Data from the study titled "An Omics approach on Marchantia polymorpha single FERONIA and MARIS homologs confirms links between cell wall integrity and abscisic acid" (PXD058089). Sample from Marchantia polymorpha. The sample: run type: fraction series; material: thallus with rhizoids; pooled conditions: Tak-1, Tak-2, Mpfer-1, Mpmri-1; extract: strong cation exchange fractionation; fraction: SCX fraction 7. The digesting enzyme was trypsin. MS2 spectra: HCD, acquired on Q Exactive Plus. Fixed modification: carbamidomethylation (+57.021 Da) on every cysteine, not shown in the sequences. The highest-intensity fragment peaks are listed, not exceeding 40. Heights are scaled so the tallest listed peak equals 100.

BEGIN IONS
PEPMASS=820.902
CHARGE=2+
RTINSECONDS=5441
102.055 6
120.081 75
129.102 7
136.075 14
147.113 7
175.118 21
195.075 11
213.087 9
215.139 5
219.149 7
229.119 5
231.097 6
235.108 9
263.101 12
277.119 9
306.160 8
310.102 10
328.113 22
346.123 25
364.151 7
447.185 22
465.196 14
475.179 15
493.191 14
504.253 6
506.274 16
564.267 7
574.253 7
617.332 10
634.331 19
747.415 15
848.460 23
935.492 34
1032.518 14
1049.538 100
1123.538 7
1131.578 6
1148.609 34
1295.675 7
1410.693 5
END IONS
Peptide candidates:
1) ETDFVNSTIQSLMR	0.99
PTMs: none
Intensity explained: 81%
Bonds covered: 11 of 13
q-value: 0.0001
Precursor neutral mass: 1639.789 Da
Stretches of unproven order: E1-T2, S11-L12
Ions assigned: 102.055: a1; 120.081: F immonium; 175.118: y1; 213.087: b2-H2O; 215.139: internal TI; 231.097: b2; 235.108: internal DF-CO; 263.101: internal DF; 306.160: y2; 328.113: b3-H2O; 346.123: b3; 364.151: internal TDF; 465.196: a4; 475.179: b4-H2O; 493.191: b4; 506.274: y4; 574.253: b5-H2O; 634.331: y5; 747.415: y6; 848.460: y7; 935.492: y8; 1032.518: y9-NH3; 1049.538: y9; 1131.578: y10-NH3; 1148.609: y10; 1295.675: y11; 1410.693: y12